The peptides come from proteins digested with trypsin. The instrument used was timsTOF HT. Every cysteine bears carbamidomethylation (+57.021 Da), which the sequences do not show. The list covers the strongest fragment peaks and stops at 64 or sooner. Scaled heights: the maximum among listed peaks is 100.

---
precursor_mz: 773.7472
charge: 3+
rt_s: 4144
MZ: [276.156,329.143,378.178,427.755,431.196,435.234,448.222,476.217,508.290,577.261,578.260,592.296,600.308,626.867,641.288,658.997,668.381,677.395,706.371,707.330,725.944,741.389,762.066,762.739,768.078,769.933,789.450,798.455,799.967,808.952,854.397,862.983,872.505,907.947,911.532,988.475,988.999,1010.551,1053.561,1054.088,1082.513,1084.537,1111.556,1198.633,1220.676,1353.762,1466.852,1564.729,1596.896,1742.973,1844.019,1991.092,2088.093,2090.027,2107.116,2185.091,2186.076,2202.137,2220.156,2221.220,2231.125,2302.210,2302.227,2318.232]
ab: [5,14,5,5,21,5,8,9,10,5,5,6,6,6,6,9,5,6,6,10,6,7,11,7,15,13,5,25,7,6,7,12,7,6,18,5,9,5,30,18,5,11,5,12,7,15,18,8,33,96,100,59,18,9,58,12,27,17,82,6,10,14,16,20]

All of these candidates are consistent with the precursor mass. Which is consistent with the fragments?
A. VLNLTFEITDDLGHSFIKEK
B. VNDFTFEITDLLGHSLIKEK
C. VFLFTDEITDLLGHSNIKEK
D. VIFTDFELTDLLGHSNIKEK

Option B. Tally of matched b and y ions: 2 for A, 16 for B, 2 for C and 2 for D.

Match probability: 0.99
Assignments: {"y2": 276.156, "b3": 329.143, "y7(2+)": 427.755, "a4": 448.222, "b4": 476.217, "b5": 577.261, "y11(2+)": 626.867, "y12-H2O(2+)": 668.381, "y12(2+)": 677.395, "parent-NH3(3+)": 768.078, "y14-H2O(2+)": 789.450, "y14(2+)": 798.455, "y15-H2O(2+)": 862.983, "y8": 911.532, "y18(2+)": 1053.561, "y12": 1353.762, "y13": 1466.852, "y15": 1742.973, "y16": 1844.019, "y17": 1991.092, "y18-H2O": 2088.093, "y19-H2O": 2202.137, "y19": 2220.156}